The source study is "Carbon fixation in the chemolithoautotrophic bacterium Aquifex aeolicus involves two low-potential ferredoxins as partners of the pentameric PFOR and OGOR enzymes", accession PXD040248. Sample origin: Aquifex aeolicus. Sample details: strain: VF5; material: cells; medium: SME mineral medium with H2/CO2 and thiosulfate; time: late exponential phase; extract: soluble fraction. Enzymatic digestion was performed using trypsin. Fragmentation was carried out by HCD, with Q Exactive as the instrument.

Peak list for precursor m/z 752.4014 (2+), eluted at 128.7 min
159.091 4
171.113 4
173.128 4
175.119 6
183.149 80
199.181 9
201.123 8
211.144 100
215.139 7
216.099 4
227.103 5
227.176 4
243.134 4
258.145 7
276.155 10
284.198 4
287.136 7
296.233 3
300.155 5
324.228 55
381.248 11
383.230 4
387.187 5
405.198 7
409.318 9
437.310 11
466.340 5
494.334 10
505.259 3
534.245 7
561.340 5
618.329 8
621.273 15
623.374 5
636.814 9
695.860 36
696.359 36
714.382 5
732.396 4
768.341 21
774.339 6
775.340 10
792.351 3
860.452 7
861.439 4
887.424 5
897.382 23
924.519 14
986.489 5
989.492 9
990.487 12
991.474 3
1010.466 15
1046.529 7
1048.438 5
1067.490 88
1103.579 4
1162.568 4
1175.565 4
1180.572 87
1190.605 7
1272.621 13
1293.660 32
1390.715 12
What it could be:
* IPIIGLEFSEEEK, 99%
Modifications: none
Calculated monoisotopic mass: 1502.7868 Da
Explained intensity: 79%
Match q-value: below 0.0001
Protein's organism: Aquifex aeolicus
Matched peaks: [(171.11, "int. IG"), (183.15, "a2"), (199.18, "int. II-CO"), (211.14, "b2"), (215.14, "int. LE-CO"), (227.18, "int. II"), (243.13, "int. LE"), (258.15, "y2-H2O"), (276.16, "y2"), (284.20, "int. IIG"), (296.23, "a3"), (300.16, "int. GLE"), (324.23, "b3"), (381.25, "int. PIIG"), (387.19, "y3-H2O"), (405.20, "y3"), (409.32, "a4"), (437.31, "b4"), (466.34, "a5"), (494.33, "b5"), (534.25, "y4"), (621.27, "y5"), (623.37, "int. PIIGLE"), (695.86, "y12²⁺"), (696.36, "y12²⁺ M+1"), (768.34, "y6"), (897.38, "y7"), (1010.47, "y8"), (1067.49, "y9"), (1162.57, "y10-H2O"), (1180.57, "y10"), (1293.66, "y11"), (1390.72, "y12")]